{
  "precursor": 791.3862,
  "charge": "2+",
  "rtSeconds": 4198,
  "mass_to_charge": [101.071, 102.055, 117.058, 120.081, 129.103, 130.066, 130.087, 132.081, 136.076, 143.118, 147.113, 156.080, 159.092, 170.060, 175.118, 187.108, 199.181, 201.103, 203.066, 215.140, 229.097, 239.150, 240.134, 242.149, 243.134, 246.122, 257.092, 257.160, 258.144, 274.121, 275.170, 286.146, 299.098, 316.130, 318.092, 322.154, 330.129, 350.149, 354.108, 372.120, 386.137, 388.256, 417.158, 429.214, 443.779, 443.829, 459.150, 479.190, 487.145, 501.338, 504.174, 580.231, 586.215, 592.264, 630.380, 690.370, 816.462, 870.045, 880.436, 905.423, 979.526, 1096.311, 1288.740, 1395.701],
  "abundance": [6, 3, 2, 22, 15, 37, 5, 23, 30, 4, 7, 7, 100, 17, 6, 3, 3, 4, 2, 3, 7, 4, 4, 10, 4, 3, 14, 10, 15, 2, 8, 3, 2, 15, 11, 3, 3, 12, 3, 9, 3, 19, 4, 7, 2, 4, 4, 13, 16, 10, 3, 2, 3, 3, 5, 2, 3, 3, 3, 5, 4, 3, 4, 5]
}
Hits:
1. WSDDVYWEILQK | firm
Elemental formula: C75H104N16O22 | Monoisotopic mass: 1580.7511 Da | Mass error: +4.3 ppm | Matched intensity: 50% | Backbone bonds with an ion: 10 of 11 | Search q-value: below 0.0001 | Precursor neutral mass: 1580.758 Da
Fragment annotation:
imm. Q 101.071
imm. E 102.055
y1-H2O 129.103
y1-NH3 130.087
imm. Y 136.076
y1 147.113
imm. W 159.092
a2 246.122
y2-H2O 257.160
y2-NH3 258.144
b2 274.121
y2 275.170
int(SDD) 318.092
int(DDV) 330.129
y3 388.256
int(WEI) 429.214
int(YWE) 479.190
y4 501.338
b4 504.174
y5 630.380
y6 816.462
y7 979.526
y11 1395.701

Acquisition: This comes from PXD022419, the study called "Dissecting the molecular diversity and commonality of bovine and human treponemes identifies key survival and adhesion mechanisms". Conditions of this sample: material: cell pellet. Digestion: trypsin. The mass spectrometer was Q Exactive.